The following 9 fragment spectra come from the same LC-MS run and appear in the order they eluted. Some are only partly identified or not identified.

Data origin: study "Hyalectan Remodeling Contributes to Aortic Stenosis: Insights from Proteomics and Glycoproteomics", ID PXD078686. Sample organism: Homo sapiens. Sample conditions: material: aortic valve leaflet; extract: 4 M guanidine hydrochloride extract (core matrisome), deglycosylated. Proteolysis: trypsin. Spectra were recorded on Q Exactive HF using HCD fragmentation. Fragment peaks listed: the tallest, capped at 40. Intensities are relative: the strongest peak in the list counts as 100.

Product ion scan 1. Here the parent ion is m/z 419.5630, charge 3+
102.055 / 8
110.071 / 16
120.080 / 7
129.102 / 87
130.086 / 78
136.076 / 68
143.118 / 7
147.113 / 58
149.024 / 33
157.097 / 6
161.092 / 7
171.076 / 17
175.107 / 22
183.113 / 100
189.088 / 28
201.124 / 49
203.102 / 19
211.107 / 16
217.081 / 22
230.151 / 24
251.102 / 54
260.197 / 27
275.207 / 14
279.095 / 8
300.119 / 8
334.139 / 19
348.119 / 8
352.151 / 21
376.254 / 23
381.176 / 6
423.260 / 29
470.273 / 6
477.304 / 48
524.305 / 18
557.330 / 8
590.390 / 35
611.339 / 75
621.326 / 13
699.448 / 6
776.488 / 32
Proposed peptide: TTDYSVLTTKK
Conf.: high, 99%
Next best: n/a
PTMs: none | Calculated mass: 1255.6660 Da | Precursor mass error: +0.9 ppm | Backbone bonds with an ion: 8 of 10 | Protein match: Versican core protein (VCAN, P13611)
Explained peaks:
| m/z | ion |
|---|---|
| 129.102 | y1-H2O+ |
| 130.086 | y1-NH3+ |
| 136.076 | immonium Y |
| 147.113 | y1+ |
| 175.107 | a2+ |
| 203.102 | b2+ |
| 230.151 | y4-H2O++ |
| 275.207 | y2+ |
| 300.119 | b3-H2O+ |
| 376.254 | y3+ |
| 470.273 | y8++ |
| 477.304 | y4+ |
| 590.390 | y5+ |
| 776.488 | y7+ |

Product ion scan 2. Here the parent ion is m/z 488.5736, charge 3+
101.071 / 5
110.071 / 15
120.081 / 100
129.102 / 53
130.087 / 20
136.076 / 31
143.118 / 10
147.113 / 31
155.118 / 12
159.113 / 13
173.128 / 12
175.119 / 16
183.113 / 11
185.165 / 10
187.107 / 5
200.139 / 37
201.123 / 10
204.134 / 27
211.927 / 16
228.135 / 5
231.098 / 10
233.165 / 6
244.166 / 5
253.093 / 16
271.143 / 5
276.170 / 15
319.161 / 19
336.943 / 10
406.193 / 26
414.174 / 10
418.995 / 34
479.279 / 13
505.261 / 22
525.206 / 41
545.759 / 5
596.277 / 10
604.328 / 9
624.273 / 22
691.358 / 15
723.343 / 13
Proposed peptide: unknown

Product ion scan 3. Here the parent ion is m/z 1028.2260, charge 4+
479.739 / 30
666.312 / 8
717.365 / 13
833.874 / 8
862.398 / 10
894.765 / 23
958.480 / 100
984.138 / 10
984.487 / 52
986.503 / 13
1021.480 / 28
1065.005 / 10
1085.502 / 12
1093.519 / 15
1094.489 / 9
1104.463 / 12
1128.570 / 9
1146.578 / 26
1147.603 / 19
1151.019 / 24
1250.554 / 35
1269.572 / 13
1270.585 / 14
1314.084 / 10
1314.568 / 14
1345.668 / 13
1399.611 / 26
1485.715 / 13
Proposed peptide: not identified

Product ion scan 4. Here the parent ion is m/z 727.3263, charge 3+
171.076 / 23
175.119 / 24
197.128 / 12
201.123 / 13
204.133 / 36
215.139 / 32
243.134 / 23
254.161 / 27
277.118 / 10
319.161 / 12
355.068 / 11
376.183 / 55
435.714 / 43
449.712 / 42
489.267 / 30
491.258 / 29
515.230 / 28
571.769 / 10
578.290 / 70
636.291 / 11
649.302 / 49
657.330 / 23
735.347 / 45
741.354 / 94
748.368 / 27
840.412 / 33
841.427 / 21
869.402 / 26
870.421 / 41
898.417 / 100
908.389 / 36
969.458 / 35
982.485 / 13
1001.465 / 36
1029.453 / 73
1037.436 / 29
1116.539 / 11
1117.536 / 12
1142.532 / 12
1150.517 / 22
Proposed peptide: EEEGTTGTASTFEVYSSTQR
Conf.: fairly high, 90%
Next best: n/a
PTMs: none | Calculated mass: 2178.9553 Da | Precursor mass error: +0.8 ppm | Backbone bonds with an ion: 7 of 19 | Protein match: Versican core protein (VCAN, P13611)
Explained peaks:
| m/z | ion |
|---|---|
| 175.119 | y1+ |
| 491.258 | y4+ |
| 578.290 | y5+ |
| 741.354 | y6+ |
| 840.412 | y7+ |
| 969.458 | y8+ |
| 1116.539 | y9+ |
| 1117.536 | y9+ isotope |

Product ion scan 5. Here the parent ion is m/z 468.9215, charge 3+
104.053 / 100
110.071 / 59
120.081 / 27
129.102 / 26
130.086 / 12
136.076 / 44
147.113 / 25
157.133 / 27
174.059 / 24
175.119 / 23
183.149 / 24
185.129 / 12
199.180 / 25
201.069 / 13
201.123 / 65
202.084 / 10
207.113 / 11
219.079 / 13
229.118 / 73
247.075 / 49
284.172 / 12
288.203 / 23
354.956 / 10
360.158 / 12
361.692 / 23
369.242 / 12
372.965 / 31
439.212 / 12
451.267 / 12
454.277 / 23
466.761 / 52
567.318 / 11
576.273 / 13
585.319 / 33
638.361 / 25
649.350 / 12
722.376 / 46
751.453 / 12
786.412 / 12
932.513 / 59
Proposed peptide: MDLLPLHMGLHK
Conf.: high, 99%
Next best: n/a
PTMs: none | Calculated mass: 1403.7417 Da | Precursor mass error: +0.7 ppm | Backbone bonds with an ion: 8 of 11 | Protein match: Protein-glutamine gamma-glutamyltransferase 2 (TGM2, P21980)
Explained peaks:
| m/z | ion |
|---|---|
| 104.053 | immonium M |
| 110.071 | immonium H |
| 129.102 | y1-H2O+ |
| 130.086 | y1-NH3+ |
| 147.113 | y1+ |
| 201.123 | DL-CO internal |
| 219.079 | a2+ |
| 229.118 | DL internal |
| 247.075 | b2+ |
| 284.172 | y2+ |
| 360.158 | b3+ |
| 361.692 | y6++ |
| 439.212 | LHMG internal |
| 454.277 | y4+ |
| 466.761 | y8++ |
| 585.319 | y5+ |
| 649.350 | PLHMGL internal |
| 722.376 | y6+ |
| 932.513 | y8+ |

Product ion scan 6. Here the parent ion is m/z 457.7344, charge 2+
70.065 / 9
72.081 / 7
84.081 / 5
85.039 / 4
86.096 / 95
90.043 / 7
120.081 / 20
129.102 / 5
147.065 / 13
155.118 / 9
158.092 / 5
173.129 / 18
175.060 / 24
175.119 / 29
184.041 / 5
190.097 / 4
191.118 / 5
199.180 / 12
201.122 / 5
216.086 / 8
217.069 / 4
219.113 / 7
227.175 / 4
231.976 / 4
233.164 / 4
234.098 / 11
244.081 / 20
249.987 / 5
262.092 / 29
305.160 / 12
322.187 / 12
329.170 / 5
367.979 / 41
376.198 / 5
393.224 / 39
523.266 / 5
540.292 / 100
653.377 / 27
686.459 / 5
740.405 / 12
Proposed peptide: not identified

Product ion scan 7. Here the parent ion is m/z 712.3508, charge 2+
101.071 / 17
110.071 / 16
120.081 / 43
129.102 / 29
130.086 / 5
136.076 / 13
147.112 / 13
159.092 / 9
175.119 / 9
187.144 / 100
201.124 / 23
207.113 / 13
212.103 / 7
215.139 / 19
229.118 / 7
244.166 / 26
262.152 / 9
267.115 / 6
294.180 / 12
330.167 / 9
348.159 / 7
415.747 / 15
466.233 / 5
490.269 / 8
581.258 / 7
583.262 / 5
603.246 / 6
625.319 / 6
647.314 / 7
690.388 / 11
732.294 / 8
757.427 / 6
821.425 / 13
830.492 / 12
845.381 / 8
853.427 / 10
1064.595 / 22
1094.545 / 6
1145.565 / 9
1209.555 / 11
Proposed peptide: TIDSWMSIM[+15.9949]VPK
Conf.: high, 99%
Next best: n/a
PTMs: oxidation on M9 | Calculated mass: 1422.6887 Da | Precursor mass error: -1.2 ppm | Backbone bonds with an ion: 7 of 11 | Protein match: Glia-derived nexin (SERPINE2, P07093)
Explained peaks:
| m/z | ion |
|---|---|
| 129.102 | y1-H2O+ |
| 130.086 | y1-NH3+ |
| 147.112 | y1+ |
| 159.092 | immonium W |
| 187.144 | a2+ |
| 201.124 | SI internal |
| 215.139 | b2+ |
| 229.118 | ID internal |
| 244.166 | y2+ |
| 330.167 | b3+ |
| 348.159 | SIM[+15.9949] internal |
| 490.269 | y4+ |
| 690.388 | y6+ |
| 757.427 | y7-CH4SO+ |
| 821.425 | y7+ |
| 1094.545 | y9+ |
| 1145.565 | y10-CH4SO+ |
| 1209.555 | y10+ |

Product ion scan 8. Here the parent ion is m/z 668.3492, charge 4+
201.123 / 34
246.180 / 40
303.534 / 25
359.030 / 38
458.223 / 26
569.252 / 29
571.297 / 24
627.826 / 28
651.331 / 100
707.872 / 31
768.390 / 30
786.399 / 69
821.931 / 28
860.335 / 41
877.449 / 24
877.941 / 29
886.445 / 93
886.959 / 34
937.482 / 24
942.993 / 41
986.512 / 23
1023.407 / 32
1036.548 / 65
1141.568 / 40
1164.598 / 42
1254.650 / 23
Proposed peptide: unidentified

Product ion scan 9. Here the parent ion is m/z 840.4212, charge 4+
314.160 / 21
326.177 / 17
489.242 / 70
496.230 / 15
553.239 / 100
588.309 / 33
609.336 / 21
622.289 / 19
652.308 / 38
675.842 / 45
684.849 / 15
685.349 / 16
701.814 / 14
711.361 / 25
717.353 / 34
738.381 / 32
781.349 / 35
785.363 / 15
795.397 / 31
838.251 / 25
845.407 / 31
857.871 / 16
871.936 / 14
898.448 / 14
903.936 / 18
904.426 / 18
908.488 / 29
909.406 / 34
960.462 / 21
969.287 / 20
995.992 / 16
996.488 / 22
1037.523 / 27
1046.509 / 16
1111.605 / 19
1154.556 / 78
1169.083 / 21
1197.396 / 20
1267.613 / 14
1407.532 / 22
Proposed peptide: RPNGEKYDPDSILYLC[+57.0215]LGIQQYLFENGR
Conf.: low, 60%
Next best: n/a
Explained peaks:
| m/z | ion |
|---|---|
| 622.289 | y5+ |
| 898.448 | y7+ |
| 960.462 | b8+ |
| 1037.523 | b18-H2O++ |
| 1046.509 | b18++ |
| 1154.556 | y9+ |